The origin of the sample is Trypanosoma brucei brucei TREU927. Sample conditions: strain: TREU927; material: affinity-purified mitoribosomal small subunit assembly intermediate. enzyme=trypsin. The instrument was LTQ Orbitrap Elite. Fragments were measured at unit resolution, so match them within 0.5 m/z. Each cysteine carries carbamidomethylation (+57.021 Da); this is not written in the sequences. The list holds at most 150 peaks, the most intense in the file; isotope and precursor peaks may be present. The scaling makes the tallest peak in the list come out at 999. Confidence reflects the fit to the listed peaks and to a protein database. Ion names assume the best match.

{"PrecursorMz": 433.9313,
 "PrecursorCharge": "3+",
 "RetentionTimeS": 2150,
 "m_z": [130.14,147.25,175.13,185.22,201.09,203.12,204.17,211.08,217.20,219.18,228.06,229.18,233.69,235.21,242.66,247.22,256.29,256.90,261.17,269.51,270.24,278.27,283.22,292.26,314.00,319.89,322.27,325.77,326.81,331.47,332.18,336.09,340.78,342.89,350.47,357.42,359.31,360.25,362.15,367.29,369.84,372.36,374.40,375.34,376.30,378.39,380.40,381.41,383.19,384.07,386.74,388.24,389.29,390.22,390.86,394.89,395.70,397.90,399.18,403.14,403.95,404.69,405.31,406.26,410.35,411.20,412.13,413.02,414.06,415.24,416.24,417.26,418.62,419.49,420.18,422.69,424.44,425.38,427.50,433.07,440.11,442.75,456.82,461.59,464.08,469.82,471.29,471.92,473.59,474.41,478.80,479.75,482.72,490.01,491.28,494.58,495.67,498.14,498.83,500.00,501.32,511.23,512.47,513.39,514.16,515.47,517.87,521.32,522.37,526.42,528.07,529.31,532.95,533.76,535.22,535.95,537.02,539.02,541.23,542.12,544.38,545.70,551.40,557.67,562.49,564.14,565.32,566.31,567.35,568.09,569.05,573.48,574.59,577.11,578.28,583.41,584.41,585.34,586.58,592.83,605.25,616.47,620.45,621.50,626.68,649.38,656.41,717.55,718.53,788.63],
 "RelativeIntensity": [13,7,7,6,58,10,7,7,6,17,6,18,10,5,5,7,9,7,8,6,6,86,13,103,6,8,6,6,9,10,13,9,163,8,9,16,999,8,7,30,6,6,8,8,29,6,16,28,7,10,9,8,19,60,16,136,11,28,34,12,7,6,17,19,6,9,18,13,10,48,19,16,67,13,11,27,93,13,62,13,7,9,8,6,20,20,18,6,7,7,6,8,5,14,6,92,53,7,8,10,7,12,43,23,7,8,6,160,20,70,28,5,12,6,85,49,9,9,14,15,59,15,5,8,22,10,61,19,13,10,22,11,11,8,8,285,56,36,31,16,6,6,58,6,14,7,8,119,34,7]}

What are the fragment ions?
y4 (521.32); y5 (620.45); y6 (717.55); y6^2 (359.31); y7^2 (394.89); b3 (399.18); b4 (512.47); b5 (583.41); b5^2 (292.26); b6^2 (340.78); b7^2 (390.22); y4 M+1 (522.37); b5 M+1 (584.41); y5 M+1 (621.50); y6 M+1 (718.53)

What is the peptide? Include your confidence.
{"ERIIAPVFNLK": 0.99}

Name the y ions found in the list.
y4, y5, y6 and y7.